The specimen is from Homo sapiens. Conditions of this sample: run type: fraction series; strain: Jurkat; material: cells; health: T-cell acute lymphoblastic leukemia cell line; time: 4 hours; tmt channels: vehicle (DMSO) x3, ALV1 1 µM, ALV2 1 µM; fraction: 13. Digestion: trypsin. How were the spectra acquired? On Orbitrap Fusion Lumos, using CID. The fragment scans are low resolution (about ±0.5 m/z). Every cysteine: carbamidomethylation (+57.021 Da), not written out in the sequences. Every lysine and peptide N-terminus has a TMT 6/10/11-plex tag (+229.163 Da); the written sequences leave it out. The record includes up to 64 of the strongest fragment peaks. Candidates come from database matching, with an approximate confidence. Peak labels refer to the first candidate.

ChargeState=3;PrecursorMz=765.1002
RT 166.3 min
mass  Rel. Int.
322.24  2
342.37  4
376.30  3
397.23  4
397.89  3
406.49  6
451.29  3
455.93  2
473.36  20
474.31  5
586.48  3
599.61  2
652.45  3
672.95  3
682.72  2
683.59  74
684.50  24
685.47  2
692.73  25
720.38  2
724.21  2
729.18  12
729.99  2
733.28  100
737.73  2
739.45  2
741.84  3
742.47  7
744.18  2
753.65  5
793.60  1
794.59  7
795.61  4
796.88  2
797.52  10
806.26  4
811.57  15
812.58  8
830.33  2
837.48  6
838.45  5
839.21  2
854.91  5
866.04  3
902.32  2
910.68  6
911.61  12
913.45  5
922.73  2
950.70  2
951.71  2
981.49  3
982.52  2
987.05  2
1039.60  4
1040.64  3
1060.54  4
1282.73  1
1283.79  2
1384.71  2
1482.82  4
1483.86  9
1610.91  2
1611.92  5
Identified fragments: {"733.28": "b(10)-H2O²⁺", "683.59": "y(4)", "692.73": "y(10)²⁺ or b(9)²⁺", "473.36": "y(2)", "811.57": "y(5)", "797.52": "b(4)", "812.58": "y(5) iso1", "794.59": "y(5)-NH3", "406.49": "y(5)²⁺", "474.31": "y(2) iso1", "1482.82": "b(10)", "342.37": "y(4)²⁺", "795.61": "y(5)-NH3 iso1", "1039.60": "b(6)", "376.30": "y(1)", "586.48": "y(3)", "1610.91": "b(11)", "1282.73": "b(8)"}
Peptide matches:
1. QYYLLEDQTVQPLPK (prob. 99%)
Modifications: only the fixed ones
Calculated monoisotopic mass: 2292.2771 Da
Share of listed intensity explained: 62%
Protein match: Microspherule protein 1 (MCRS1, Q96EZ8)
Residues: 260-274
Protein's organism: Homo sapiens
Observed mass: 2292.279 Da
Order not fixed by the main ion series: Q1-L4, L5-E6, D7-Q8, T9-V10